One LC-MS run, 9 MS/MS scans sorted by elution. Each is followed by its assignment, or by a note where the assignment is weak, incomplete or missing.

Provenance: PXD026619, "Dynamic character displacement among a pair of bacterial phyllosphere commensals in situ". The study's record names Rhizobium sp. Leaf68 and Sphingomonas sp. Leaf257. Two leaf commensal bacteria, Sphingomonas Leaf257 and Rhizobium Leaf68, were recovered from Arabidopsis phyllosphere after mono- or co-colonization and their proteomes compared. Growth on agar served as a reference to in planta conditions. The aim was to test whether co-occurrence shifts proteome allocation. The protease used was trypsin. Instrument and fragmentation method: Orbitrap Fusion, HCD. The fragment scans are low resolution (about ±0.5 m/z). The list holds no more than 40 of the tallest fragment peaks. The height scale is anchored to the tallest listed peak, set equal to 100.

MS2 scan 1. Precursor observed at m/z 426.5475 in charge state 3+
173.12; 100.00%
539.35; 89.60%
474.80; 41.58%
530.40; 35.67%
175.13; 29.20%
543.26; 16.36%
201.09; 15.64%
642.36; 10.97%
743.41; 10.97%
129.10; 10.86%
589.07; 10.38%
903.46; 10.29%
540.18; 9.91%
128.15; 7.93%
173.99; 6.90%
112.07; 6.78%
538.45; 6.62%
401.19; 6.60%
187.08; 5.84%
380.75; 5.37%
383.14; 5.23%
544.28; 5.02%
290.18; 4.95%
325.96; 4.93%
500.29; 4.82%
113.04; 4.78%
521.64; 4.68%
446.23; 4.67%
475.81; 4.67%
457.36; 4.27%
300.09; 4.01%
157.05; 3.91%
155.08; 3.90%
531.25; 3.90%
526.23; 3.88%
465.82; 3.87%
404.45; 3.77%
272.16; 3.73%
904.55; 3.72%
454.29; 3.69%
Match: TVEGMTVNRDR
Certainty: 98%
Molecular formula: C50H88N18O19S
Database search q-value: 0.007
Marked peaks: y1-18 157.05 | a2 173.12 | y1 175.13 | b2 201.09 | y2-18 272.16 | y2 290.18 | y6^2 380.75 | y8^2 474.80 | b5-18 500.29 | y9-18^2 530.40 | y9^2 539.35 | y4-17 or b10-18^2 543.26 | y10^2 589.07 | y5-17 642.36 | y6-17 743.41

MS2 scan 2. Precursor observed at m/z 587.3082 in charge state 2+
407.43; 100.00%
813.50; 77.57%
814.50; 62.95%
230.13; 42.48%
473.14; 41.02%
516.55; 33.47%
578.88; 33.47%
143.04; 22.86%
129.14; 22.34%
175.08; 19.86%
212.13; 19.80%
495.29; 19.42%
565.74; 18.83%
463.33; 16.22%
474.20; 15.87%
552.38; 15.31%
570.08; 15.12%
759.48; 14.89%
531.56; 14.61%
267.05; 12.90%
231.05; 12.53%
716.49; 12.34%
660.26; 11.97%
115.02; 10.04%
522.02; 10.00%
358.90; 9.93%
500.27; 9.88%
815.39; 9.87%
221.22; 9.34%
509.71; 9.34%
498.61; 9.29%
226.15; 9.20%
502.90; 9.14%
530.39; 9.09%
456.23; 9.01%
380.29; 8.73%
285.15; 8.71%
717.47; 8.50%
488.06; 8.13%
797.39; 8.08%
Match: AASMPKDNIAR
Certainty: 85%
Alternative assignments: something else (prob. 15%)
Molecular formula: C48H84N16O16S
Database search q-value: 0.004
Marked peaks: a2 115.02 | b2 143.04 | y1 175.08 | b3-18 212.13 | b3 230.13 | y6^2 358.90 | y7^2 407.43 | y4-17 456.23 | y4 473.14 | y4+i 474.20 | b10^2 500.27 | y9^2 516.55 | y6 716.49 | b8-18 797.39 | y7 813.50

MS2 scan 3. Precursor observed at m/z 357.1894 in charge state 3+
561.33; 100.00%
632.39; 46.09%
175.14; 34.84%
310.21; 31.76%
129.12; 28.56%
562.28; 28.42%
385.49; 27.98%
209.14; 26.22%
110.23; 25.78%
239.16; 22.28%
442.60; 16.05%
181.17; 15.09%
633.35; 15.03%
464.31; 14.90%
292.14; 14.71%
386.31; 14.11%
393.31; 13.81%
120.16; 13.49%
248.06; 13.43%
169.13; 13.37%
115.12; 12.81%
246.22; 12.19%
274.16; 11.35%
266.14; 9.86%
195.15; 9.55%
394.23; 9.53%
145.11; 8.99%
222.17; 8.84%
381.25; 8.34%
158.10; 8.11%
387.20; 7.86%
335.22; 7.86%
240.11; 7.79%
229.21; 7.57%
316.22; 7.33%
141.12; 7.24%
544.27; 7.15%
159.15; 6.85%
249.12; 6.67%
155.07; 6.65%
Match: GAATHAPAFAR
Certainty: 99%
Molecular formula: C47H72N16O13
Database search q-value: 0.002
Marked peaks: Imm-H 110.23 | Imm-F 120.16 | b2 129.12 | y1-17 158.10 | y1 175.14 | y2-17 229.21 | y2 246.22 | y7^2 385.49 | y3 393.31 | y4 464.31 | y5-17 544.27 | y5 561.33 | y5+i 562.28 | y6 632.39 | y6+i 633.35

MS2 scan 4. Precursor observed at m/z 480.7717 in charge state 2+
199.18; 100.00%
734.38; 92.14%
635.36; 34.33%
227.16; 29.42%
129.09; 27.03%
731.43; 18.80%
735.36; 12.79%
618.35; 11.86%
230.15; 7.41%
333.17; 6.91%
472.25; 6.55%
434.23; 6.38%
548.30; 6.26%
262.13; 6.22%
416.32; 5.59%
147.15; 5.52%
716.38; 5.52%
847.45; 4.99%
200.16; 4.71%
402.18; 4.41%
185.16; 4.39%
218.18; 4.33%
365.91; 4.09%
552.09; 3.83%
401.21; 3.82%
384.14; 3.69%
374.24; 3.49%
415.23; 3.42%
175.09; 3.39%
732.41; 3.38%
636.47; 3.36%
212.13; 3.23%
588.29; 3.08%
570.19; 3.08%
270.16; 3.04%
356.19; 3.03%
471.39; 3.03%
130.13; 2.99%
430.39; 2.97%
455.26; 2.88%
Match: LIVSNTADK
Certainty: 99%
Molecular formula: C41H73N11O15
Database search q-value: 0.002
Marked peaks: y1-18 129.09 | y1 147.15 | a2 199.18 | b2 227.16 | y2 262.13 | y3 333.17 | y4 434.23 | y5 548.30 | y6-17 618.35 | y6 635.36 | y6+i 636.47 | y7-18 716.38 | y7 734.38 | y7+i 735.36 | y8 847.45

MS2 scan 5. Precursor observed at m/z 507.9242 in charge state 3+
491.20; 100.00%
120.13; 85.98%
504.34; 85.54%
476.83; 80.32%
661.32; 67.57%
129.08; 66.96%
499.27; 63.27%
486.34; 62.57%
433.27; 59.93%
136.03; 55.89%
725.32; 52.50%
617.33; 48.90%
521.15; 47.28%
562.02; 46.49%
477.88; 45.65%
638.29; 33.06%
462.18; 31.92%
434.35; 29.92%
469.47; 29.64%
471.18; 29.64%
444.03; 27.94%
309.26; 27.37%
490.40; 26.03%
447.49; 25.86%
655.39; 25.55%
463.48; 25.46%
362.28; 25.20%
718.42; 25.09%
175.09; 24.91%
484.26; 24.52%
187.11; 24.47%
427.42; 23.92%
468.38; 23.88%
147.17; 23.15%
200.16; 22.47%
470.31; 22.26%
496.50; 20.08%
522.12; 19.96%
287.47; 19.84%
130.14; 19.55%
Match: NPSTGESMTIAASKK
Certainty: 99%
Molecular formula: C62H108N18O24S
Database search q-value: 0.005
Marked peaks: y1-18 129.08 | y1 147.17 | y6^2 309.26 | y3 362.28 | y4 433.27 | y5 504.34 | y11^2 562.02 | y6 617.33 | y7 718.42

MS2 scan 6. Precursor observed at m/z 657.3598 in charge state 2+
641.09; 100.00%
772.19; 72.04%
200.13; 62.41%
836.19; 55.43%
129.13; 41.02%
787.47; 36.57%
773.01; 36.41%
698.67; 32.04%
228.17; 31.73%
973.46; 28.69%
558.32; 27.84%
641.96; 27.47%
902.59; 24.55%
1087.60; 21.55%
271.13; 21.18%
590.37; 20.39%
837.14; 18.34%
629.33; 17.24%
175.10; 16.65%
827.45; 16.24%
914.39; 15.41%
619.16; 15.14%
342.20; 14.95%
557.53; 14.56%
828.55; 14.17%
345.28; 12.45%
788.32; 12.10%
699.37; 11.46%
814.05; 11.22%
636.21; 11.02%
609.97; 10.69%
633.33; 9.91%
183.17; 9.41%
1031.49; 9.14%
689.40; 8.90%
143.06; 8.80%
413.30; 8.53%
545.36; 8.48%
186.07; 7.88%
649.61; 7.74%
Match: none found

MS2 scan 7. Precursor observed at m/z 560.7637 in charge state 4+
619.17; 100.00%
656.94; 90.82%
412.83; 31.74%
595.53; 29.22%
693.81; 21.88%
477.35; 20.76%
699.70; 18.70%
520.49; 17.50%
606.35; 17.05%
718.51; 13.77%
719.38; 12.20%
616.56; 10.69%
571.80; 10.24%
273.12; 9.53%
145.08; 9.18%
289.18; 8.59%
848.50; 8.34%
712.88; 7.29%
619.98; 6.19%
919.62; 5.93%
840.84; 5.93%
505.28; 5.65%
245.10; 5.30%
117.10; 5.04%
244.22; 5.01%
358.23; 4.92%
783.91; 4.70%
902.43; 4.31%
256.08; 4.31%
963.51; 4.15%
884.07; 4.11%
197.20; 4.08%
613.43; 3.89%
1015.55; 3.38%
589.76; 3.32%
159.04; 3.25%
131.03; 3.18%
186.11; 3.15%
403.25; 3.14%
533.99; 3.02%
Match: no reliable match

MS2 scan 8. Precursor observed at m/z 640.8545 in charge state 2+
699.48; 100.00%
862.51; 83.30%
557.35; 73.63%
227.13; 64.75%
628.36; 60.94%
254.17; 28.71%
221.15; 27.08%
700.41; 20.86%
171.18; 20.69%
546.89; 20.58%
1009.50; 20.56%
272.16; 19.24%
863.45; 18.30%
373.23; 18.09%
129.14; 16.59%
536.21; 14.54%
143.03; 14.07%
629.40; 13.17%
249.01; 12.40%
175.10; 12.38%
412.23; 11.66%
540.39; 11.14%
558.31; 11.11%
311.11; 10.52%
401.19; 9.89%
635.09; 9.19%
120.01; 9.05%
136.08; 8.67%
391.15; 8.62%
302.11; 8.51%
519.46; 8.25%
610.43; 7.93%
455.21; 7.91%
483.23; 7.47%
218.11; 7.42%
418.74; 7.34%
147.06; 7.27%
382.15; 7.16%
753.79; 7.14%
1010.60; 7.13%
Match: GITFGAIADLFR
Certainty: 85%
Alternative assignments: something else (prob. 15%)
Molecular formula: C60H93N15O16
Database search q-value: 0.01
Marked peaks: Imm-F 120.01 | a2 143.03 | b2 171.18 | y1 175.10 | b3-18 254.17 | b3 272.16 | a4 391.15 | b4-18 401.19 | y10-18^2 546.89 | y8 862.51 | y8+i 863.45 | y9 1009.50 | y9+i 1010.60

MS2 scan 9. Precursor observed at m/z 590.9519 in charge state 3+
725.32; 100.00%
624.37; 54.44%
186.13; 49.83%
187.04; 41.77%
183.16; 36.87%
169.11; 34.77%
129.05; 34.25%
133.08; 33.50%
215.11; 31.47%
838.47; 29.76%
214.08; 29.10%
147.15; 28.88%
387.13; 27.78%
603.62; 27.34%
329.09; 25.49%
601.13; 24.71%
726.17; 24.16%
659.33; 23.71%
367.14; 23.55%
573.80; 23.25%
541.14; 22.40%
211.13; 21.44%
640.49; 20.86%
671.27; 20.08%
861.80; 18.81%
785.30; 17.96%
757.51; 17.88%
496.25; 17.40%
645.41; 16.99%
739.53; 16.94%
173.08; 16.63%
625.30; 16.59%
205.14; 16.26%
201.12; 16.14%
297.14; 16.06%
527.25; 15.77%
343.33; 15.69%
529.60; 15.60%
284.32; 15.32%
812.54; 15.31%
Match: NVMSEAMGLITGAYDAK
Certainty: 90%
Molecular formula: C75H123N19O26S2
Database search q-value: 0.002
Marked peaks: y1-18 129.05 | y1 147.15 | a2 186.13 | y2-17 201.12 | b2 214.08 | y5^2 284.32 | y4 496.25 | y6 624.37 | y6+i 625.30 | y7 725.32 | y7+i 726.17 | y8 838.47